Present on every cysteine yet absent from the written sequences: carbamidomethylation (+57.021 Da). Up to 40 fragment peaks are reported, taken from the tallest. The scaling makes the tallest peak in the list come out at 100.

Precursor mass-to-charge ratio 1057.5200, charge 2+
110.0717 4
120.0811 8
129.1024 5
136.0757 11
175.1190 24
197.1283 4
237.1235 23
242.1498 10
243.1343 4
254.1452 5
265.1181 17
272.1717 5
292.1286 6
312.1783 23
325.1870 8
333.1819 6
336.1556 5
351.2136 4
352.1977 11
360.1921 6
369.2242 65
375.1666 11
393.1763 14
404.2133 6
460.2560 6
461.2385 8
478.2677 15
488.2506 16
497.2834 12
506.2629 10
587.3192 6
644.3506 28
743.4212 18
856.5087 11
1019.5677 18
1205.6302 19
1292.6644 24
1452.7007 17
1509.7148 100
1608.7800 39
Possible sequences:
  TYAGLVGCSGEYLVFQPPR	0.99
Elemental formula: C96H144N24O28S
Precursor error: -2.3 ppm
Bond coverage: 16 of 18
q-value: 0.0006
Neutral mass: 2113.025 Da
Residues the ladder does not order: T1-Y2, G10-E11
Marked peaks:
y(1): 175.1190
y(2): 272.1717
y(3): 369.2242
y(4): 497.2834
y(5): 644.3506
y(6): 743.4212
y(7): 856.5087
y(8): 1019.5677
y(10): 1205.6302
y(11): 1292.6644
y(12): 1452.7007
y(13): 1509.7148
y(14): 1608.7800
b(2): 265.1181
b(3): 336.1556
b(4): 393.1763
b(5): 506.2629
y(3)-H2O: 351.2136
y(3)-NH3: 352.1977
b(4)-H2O: 375.1666
b(5)-H2O: 488.2506
b(6)-H2O: 587.3192
a(2): 237.1235
a(5): 478.2677
internal-AGL: 242.1498
internal-YAG: 292.1286
immonium F: 120.0811
immonium Y: 136.0757

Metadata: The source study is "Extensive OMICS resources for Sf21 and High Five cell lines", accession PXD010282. Organisms in this study: Spodoptera frugiperda and Trichoplusia ni. Sample conditions: strain: Sf21; material: cells; extract: tryptic peptides, high pH reversed-phase prefractionated; method: MaxQuant Andromeda peak list, HCD FTMS. Digestion enzyme: trypsin. Where isotope peaks gave a fragment's charge, it was converted to its singly charged m/z.